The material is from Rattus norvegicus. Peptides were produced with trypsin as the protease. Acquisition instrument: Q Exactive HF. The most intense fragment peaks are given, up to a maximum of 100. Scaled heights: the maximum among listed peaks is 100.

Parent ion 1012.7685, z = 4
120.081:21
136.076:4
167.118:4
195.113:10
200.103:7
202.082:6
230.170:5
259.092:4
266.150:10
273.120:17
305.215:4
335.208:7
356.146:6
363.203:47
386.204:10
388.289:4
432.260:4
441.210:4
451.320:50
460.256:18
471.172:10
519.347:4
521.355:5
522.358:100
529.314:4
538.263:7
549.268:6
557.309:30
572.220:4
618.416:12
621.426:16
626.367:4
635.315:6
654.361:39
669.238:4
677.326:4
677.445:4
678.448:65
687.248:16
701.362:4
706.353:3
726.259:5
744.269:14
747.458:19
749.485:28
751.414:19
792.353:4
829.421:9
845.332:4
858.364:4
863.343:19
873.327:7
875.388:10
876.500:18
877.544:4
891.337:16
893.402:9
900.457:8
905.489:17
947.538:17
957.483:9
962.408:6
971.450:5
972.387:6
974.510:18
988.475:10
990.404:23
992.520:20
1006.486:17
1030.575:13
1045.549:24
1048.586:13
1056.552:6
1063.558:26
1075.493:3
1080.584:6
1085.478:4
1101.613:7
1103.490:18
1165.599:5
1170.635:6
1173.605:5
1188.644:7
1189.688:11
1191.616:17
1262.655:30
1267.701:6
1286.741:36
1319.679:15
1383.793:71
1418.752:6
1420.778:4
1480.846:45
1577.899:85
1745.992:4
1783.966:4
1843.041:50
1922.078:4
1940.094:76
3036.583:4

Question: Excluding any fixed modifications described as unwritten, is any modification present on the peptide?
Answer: Yes. To be listed: a TMTpro tag on K37.

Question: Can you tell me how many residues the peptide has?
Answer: It has 37 residues.

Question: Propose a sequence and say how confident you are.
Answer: SNALYQDTLPEEDTDGFVIPPPAPPPPPGSAQAGVAK[TMTpro]
Confidence: very strong, 99%
Alternative assignments: none

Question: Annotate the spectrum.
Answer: y1 +K[TMTpro] (451.320); y2 +A (522.358); y3 +V (621.426); y4 +G (678.448); y5 +A (749.485); y6 +Q (877.544); y10 (1189.688); y11 +P (1286.741); y12 +P (1383.793); y13 +P (1480.846); y14 +P (1577.899); y16 +PA (1745.992); y17 +P (1843.041); y18 +P (1940.094); b2 +SN (202.082); b3 +A (273.120); b4 +L (386.204); b5 +Y (549.268); b6 +Q (677.326); b7 +D (792.353); b8 +T (893.402); b9 +L (1006.486); y18-18 (1922.078); b8-18 (875.388); b9-18 (988.475); PP-28 internal (167.118); PP internal (195.113); AQ internal (200.103); EE internal (259.092); PPA internal (266.150); PEE internal (356.146); PPPA internal (363.203); PGSAQ internal (441.210); PPPAP internal (460.256); PEED internal (471.172); PPGSAQ internal (538.263); PPPAPP internal (557.309); PEEDT internal (572.220); PEEDTD internal (687.248); imm F (120.081); imm Y (136.076); tag ion (305.215)

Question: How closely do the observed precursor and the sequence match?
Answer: Using the theoretical m/z of 1012.7682, one obtains an error of +0.3 ppm.